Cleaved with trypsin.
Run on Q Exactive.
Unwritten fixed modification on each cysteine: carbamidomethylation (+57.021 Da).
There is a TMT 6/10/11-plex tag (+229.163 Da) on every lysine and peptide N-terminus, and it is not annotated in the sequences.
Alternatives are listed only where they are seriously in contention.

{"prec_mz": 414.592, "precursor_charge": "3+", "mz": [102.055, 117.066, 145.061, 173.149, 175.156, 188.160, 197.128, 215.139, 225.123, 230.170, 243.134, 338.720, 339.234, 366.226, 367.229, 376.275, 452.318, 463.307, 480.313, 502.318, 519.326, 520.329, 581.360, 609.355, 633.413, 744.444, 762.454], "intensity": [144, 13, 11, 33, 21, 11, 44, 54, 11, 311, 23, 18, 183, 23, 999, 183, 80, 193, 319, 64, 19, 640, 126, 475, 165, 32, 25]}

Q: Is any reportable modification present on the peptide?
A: No, nothing to report.

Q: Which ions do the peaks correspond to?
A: 102.055 (imm E), 117.066 (internal-GS-CO), 145.061 (internal-GS), 215.139 (internal-IE-CO), 225.123 (internal-IE-H2O), 230.170 (tag ion), 243.134 (internal-IE), 339.234 (a1), 367.229 (b1), 376.275 (y1), 452.318 (a2), 463.307 (y2), 480.313 (b2), 502.318 (y3-H2O), 520.329 (y3), 581.360 (a3), 609.355 (b3), 633.413 (y4), 744.444 (y5-H2O), 762.454 (y5)

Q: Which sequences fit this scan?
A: HIEIGSK (99%)